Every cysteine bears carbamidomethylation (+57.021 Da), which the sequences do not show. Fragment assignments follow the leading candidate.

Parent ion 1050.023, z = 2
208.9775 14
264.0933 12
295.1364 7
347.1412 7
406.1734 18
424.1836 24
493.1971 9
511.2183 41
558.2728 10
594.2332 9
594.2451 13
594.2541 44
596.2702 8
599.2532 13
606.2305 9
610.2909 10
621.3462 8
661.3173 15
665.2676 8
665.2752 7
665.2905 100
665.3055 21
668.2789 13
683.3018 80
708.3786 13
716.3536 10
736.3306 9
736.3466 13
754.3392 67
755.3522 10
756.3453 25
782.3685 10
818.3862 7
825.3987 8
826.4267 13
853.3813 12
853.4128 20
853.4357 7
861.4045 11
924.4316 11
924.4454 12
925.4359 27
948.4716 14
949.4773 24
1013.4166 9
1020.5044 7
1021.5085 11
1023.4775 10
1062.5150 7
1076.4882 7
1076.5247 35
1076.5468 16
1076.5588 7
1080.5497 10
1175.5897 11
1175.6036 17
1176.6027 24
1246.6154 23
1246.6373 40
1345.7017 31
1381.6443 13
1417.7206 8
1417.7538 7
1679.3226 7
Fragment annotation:
- 661.3173: y4
- 948.4716: y7
- 1076.5247: y9
- 1175.5897: y10
- 1246.6373: y11
- 1345.7017: y12
- 424.1836: b4
- 511.2183: b5
- 683.3018: b7
- 754.3392: b8
- 853.4128: b9
- 924.4454: b10
- 1080.5497: b12
- 406.1734: b4-H2O
- 493.1971: b5-H2O
- 594.2541: b6-H2O
- 665.2905: b7-H2O
- 736.3306: b8-H2O
- 1062.5150: b12-H2O
Interpretation: [-17.0265]-QPSQSTAAVAVGASTVNWWR
Estimated confidence: high, 99%
Competing matches: none in contention
Calculated mass: 2098.0232 Da | Protein's organism: Candidatus Lokiarchaeum | Order taken from the database: Q1-Q4, T6-A7, S14-V16, N17-R20

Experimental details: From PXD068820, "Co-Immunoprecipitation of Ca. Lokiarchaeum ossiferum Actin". The specimen is from Candidatus Lokiarchaeum ossiferum. Sample conditions: material: formaldehyde-crosslinked cell lysate; treatment: IgG beads (control); extract: immunoprecipitation, on-bead digest. Proteins were digested with trypsin. Analysis was carried out on timsTOF HT.